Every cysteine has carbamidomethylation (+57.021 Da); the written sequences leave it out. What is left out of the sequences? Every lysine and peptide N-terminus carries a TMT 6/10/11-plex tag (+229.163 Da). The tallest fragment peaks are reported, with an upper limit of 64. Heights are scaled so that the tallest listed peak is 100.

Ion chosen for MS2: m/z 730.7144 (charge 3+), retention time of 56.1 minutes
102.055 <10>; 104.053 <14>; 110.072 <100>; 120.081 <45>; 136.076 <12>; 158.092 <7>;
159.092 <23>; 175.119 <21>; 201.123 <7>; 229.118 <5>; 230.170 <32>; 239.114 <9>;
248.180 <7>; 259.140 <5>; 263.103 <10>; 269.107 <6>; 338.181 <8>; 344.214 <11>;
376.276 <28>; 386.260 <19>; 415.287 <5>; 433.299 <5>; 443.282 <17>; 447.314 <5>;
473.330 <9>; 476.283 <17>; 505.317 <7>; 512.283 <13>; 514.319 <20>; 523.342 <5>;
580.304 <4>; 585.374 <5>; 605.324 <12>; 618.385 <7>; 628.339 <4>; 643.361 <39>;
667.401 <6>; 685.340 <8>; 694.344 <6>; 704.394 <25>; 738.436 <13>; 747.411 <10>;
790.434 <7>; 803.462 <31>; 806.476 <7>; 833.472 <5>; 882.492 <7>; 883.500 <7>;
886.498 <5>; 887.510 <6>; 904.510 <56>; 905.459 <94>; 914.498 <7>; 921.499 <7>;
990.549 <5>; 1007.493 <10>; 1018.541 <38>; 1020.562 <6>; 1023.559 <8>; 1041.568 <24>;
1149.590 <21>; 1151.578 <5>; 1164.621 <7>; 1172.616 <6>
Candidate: NVAEFDLMHTVVESLTR [0.90]
PTMs: only the fixed ones
Formula: C93[13C]4H157N24[15N]O30S
Monoisotopic mass: 2189.1353 Da
Error: -6.4 ppm
Explained intensity: 76%
Backbone bonds with an ion: 14 of 16
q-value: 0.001
Peptide ends: one end was not made by the enzyme
Peak annotations: 102.06 imm(E), 104.05 imm(M), 110.07 imm(H), 120.08 imm(F), 158.09 y1-17, 175.12 y1, 201.12 int(TV), 229.12 int(DL), 230.17 tag ion, 239.11 int(HT), 259.14 y2-17, 263.10 int(FD), 269.11 int(MH), 338.18 int(HTV), 344.21 b1, 415.29 a2, 443.28 b2, 476.28 y4, 512.28 y9-18(2+), 514.32 b3, 605.32 y5, 643.36 b4, 685.34 b10-18(2+), 694.34 b10(2+), 704.39 y6, 790.43 b5, 803.46 y7, 886.50 y8-18, 904.51 y8, 905.46 b6, 990.55 a7, 1018.54 b7, 1023.56 y9-18, 1041.57 y9, 1149.59 b8, 1172.62 y10

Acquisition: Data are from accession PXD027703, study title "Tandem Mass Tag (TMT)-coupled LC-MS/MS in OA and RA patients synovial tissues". The specimen is from Homo sapiens. Experimental condition: run type: fraction series; material: synovial tissue; mixed groups: rheumatoid arthritis pools and osteoarthritis pools; extract: high pH reversed-phase peptide fraction. Proteins were proteolysed with trypsin. MS2 spectra: HCD, acquired on Q Exactive.